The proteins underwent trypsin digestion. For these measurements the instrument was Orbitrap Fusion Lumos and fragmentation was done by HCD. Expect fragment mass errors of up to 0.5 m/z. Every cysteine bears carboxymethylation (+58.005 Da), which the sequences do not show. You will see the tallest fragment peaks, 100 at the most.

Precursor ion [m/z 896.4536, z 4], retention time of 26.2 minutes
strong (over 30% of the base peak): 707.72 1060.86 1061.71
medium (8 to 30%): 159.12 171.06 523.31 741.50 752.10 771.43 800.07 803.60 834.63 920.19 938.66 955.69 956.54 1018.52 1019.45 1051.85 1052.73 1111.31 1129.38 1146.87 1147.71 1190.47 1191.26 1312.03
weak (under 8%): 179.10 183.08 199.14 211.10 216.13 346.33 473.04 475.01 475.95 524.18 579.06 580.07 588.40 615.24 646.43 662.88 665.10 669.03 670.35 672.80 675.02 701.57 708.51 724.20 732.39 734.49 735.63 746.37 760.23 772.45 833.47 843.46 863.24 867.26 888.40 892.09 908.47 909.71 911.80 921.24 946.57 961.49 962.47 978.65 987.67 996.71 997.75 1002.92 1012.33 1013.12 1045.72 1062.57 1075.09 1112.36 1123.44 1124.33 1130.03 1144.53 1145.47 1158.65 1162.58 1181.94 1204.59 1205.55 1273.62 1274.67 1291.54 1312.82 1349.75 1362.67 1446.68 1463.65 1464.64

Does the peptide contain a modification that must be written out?
None.

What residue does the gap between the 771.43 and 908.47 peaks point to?
The two peaks differ by 137.04; this matches histidine (H), residue mass 137.06.

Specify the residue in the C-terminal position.
Lysine [K].

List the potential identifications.
TPPAGVFYQGWSATPIANGSLGHDIHHPRGDAKK
Estimated probability: 99%

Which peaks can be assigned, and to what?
{"159.12": "imm W", "171.06": "a2", "199.14": "b2", "346.33": "y3", "523.31": "b6", "524.18": "b6 M+1", "670.35": "b7", "707.72": "y20^3", "741.50": "y21^3", "771.43": "y7", "772.45": "y7 M+1", "833.47": "b8", "834.63": "y15^2", "908.47": "y8", "920.19": "y17^2", "955.69": "y18^2", "961.49": "b9", "1018.52": "b10", "1060.86": "y20^2", "1111.31": "y21^2", "1146.87": "y22^2 or b23-18^2", "1158.65": "y10", "1190.47": "y23^2", "1204.59": "b11", "1291.54": "b12", "1312.03": "y25^2", "1362.67": "b13", "1463.65": "b14", "1464.64": "b14 M+1"}

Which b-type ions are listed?
b2, b6, b7, b8, b9, b10, b11, b12, b13 and b14.